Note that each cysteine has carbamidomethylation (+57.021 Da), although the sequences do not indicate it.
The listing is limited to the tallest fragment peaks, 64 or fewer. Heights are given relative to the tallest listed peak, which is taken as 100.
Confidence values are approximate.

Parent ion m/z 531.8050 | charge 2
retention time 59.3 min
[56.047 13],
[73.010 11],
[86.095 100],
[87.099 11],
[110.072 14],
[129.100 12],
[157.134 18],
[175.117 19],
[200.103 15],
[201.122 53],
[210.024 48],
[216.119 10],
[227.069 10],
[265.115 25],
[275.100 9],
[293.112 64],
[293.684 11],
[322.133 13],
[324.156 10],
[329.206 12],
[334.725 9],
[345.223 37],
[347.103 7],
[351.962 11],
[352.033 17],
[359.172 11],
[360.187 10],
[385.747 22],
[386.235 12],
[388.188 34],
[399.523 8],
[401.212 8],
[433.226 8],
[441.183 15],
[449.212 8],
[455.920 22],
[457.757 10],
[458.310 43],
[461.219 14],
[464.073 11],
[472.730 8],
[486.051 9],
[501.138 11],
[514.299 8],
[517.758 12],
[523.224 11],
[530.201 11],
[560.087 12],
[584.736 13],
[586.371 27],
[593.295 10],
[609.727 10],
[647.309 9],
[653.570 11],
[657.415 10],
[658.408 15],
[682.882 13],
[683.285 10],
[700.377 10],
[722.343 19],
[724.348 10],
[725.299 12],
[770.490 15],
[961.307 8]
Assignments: {"y1": 175.117, "y3": 345.223, "y4": 458.310, "y5": 586.371, "y5++": 293.684, "y6": 657.415, "y6++": 329.206, "y7": 770.490, "y7++": 385.747, "b2": 293.112, "b2-H2O": 275.100, "b3-H2O": 388.188, "b6-H2O": 700.377, "a2": 265.115, "AQ internal": 200.103, "L/I immonium": 86.095, "L/I immonium iso1": 87.099}
Rank 1: EYLAQIGLR
Assignment confidence: 0.99
Modified residues: none | Chemical formula: C48H79N13O14 | Calculated monoisotopic mass: 1061.5869 Da | Precursor error: +8.0 ppm | Share of listed intensity explained: 43% | Bond coverage: 6 of 8 | From protein: AAA ATPase (spoVK, I3R633) | Location: 206-214 | Species: Haloferax mediterranei | Residues the ladder does not order: E1-Y2, G7-L8

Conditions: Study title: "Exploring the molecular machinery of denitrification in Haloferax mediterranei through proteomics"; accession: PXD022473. The sample material stems from Haloferax mediterranei ATCC 33500. Conditions of this sample: strain: R-4 (ATCC 33500); material: membrane fraction (detergent micelles); genotype: wild type; treatment: anaerobic with 50 mM nitrate (denitrifying); time: 6 days anaerobic incubation; medium: 20% salt water with 0.5% yeast extract; extract: Triton X-100 solubilised membrane proteins; method: reversed-phase peptide LC, positive ESI QTOF, Auto MS/MS. The protease here was trypsin. Fragmentation method: CID.